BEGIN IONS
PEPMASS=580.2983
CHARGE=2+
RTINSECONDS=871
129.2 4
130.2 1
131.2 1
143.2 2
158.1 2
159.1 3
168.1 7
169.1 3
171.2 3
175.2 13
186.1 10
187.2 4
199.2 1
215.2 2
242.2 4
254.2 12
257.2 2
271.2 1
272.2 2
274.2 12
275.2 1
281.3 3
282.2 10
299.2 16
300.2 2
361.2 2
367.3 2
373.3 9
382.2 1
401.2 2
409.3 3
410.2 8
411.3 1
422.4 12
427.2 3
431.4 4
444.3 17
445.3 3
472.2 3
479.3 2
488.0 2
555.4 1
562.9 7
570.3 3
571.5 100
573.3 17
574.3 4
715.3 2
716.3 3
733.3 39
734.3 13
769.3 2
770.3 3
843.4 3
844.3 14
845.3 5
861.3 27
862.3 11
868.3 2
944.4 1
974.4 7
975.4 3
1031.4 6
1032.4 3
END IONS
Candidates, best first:
#1 QGIQC(+57.02)EAVVR (prob. 0.99)
Formula: C47H82N16O16S; Theoretical neutral mass: 1158.5815 Da; Matched intensity: 83%; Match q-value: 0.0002; Taxon: Drosophila melanogaster; Order not shown by the fragments: none
Labelled peaks: b2-18 at 168.1, y1 at 175.2, b2 at 186.1, y2-17 at 257.2, y2 at 274.2, b3-18 at 281.3, b3-17 at 282.2, b3 at 299.2, y3 at 373.3, b4-18 at 409.3, b4-17 at 410.2, b4-17 iso1 at 411.3, y7-18^2 at 422.4, y7^2 at 431.4, y4 at 444.3, y4 iso1 at 445.3, b5-17 at 570.3, parent-18^2 at 571.5, y5 at 573.3, y5 iso1 at 574.3, y6 at 733.3, y6 iso1 at 734.3, b7-17 at 770.3, y7-18 at 843.4, y7-17 at 844.3, y7-17 iso1 at 845.3, y7 at 861.3, y7 iso1 at 862.3, b8-18 at 868.3, y8 at 974.4, y8 iso1 at 975.4, y9 at 1031.4, y9 iso1 at 1032.4

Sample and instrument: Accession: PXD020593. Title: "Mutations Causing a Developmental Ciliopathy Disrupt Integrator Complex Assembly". Organisms in this study: Drosophila melanogaster and Homo sapiens. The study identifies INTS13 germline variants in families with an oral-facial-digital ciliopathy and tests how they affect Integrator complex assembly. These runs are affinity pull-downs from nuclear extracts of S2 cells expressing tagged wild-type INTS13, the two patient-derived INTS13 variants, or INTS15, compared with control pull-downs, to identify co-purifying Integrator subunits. The peptides come from proteins digested with trypsin. Instrument for these spectra: Orbitrap Fusion. Expect fragment mass errors of up to 0.5 m/z.